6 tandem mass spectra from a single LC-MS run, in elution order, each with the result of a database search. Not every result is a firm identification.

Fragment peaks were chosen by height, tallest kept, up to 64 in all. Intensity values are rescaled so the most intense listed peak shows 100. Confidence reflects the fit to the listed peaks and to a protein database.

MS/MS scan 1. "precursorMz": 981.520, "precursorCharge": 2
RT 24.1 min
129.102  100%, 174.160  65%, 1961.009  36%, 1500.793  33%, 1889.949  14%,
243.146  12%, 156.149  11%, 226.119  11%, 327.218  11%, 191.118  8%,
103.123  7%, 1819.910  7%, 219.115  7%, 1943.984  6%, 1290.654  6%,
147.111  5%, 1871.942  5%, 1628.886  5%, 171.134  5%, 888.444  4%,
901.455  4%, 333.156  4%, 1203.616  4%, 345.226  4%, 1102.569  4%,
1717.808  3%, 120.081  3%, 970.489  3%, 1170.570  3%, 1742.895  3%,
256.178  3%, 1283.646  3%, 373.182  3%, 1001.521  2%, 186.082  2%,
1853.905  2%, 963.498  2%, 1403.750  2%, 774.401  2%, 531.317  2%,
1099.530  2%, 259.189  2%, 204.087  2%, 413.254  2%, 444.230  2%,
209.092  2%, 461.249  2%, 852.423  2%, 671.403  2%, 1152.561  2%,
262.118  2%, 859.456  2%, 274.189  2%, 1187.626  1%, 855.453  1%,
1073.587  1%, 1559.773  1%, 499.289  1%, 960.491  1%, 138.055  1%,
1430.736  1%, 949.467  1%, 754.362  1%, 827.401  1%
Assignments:
ion	m/z
y1	147.111
y5	531.317
y7	774.401
y8	888.444
y9	1001.521
y10	1102.569
y11	1203.616
y12	1290.654
y13	1403.750
y14	1500.793
y15	1628.886
y16	1742.895
b2	219.115
b3	333.156
b4	461.249
b8	859.456
b10	1073.587
b11	1187.626
b13	1430.736
b14	1559.773
y1-H2O	129.102
b4-NH3	444.230
a2	191.118
imm(F)	120.081
Ranking:
#1 AFNKPLSTTLNQDEAIAK selected as M+1: 0.99
Modifications: none | Matched intensity: 45%

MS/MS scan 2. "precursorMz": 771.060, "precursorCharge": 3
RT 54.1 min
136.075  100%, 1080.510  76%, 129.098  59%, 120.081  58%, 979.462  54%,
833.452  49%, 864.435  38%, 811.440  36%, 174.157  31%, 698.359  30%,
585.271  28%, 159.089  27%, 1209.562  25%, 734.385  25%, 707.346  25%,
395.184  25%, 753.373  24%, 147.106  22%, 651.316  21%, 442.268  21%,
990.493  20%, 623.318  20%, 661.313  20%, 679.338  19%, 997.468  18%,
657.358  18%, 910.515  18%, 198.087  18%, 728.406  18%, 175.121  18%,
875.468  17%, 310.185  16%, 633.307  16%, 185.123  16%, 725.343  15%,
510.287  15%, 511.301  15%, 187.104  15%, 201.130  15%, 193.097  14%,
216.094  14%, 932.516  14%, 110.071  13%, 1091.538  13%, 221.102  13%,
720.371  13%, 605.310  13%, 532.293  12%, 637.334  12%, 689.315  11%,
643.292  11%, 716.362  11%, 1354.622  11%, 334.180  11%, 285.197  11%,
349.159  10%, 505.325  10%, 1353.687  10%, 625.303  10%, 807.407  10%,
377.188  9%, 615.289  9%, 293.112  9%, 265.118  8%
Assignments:
ion	m/z
y4	510.287
y5	657.358
y6	728.406
y7	875.468
y8	990.493
y9	1091.538
b7	734.385
b8	833.452
b9	932.516
b7-H2O	716.362
imm(H)	110.071
imm(F)	120.081
imm(Y)	136.075
Ranking:
#1 LPVHN[+0.9840]TAVVSSNTDFAFSLYK: 0.80

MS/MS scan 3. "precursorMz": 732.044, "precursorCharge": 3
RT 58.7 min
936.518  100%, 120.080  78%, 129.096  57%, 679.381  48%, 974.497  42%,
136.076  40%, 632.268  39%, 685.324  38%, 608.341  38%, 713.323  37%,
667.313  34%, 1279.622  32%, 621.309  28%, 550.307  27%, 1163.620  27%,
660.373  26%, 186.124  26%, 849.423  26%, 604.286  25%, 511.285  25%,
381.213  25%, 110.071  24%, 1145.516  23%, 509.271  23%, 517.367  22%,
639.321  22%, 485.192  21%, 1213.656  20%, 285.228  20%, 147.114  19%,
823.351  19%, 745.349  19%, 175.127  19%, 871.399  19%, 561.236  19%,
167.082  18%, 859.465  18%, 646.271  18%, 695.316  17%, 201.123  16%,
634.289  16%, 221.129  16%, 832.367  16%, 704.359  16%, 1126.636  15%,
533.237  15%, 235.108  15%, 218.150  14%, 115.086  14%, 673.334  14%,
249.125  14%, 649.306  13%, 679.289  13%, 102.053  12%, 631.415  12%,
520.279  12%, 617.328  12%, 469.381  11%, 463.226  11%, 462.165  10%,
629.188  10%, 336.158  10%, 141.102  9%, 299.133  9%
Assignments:
ion	m/z
y1	147.114
y2	218.150
y3	381.213
y4	509.271
y5	608.341
y6	679.381
y9	936.518
y12	1163.620
b4	462.165
b5	561.236
b6	632.268
b7	745.349
b8	832.367
b13	1145.516
y2-NH3	201.123
b9-H2O	871.399
a5	533.237
imm(Y)	136.076
Ranking:
#1 AGDW[+31.9898]VAISGAAGGLGSLAVQYAK: 0.85
Modifications: dioxidation on W4 | Matched intensity: 34%

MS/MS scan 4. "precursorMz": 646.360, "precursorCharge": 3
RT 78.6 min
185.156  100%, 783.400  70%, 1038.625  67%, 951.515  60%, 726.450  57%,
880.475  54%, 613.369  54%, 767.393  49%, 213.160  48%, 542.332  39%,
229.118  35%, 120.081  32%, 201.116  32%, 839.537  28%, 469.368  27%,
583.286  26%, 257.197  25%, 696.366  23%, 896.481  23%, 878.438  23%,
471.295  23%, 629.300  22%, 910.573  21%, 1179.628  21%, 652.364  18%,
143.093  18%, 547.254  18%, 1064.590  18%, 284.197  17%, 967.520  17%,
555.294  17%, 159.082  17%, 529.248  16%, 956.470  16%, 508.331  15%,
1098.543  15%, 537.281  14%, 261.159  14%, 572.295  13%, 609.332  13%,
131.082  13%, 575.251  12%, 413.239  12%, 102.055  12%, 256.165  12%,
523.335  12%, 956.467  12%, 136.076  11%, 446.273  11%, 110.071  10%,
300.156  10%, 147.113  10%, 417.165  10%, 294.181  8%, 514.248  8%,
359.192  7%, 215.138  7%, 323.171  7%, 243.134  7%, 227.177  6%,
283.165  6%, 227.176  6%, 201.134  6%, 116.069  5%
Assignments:
ion	m/z
y1	147.113
y4	471.295
y5	542.332
y6	613.369
y7	726.450
y8	839.537
y9	910.573
y11	1038.625
b2	213.160
b3	284.197
b11	956.467
b13	1098.543
internal-AAI	256.165
imm(E)	102.055
Ranking:
#1 LVAAEDGSGVGAAIIAALT[-18.0106]QK: 0.80

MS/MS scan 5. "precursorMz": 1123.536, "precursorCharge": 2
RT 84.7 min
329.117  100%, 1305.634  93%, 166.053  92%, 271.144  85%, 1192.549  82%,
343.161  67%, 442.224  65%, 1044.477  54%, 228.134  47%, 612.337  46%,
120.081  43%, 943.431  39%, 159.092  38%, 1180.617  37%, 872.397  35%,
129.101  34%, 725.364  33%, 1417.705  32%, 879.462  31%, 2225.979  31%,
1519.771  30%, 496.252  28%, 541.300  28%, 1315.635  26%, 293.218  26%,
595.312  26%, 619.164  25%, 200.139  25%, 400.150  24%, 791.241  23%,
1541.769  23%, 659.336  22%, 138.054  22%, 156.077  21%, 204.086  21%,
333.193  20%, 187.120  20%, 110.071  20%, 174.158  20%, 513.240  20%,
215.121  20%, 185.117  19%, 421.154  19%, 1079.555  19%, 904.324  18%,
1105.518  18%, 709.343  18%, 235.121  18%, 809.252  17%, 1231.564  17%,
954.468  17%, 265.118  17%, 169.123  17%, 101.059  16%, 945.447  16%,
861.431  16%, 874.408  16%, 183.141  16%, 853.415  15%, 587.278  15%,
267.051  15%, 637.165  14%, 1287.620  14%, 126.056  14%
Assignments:
ion	m/z
y1	166.053
y2	329.117
y3	400.150
b2	228.134
b3	343.161
b4	442.224
b5	541.300
b6	612.337
y2-CH4SO	265.118
b6-NH3	595.312
b11-H2O	1180.617
a2	200.139
internal-PFISVD	659.336
imm(F)	120.081
Ranking:
#1 NIDVVAINDPFISVDYAAYM[+15.9949]: 0.90
Modifications: oxidation on M20 | Matched intensity: 33%

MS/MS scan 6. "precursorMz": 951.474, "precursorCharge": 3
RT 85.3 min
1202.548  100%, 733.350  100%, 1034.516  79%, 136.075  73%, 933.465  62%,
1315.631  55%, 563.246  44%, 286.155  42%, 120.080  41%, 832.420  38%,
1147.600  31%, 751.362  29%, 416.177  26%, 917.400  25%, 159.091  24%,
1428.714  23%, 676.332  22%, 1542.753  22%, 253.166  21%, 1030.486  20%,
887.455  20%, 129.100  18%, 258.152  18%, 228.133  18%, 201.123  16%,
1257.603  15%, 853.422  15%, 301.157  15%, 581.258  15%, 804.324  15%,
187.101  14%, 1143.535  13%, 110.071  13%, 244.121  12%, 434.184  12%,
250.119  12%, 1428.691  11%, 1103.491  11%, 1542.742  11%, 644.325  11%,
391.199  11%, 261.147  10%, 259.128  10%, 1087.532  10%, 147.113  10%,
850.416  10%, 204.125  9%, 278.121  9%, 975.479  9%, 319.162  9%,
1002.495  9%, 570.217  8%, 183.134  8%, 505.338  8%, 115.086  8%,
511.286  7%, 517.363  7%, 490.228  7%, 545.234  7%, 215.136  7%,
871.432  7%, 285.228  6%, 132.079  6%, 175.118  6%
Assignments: no ion series assigned
Ranking: no reliable match

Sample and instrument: The proteins had been digested by trypsin.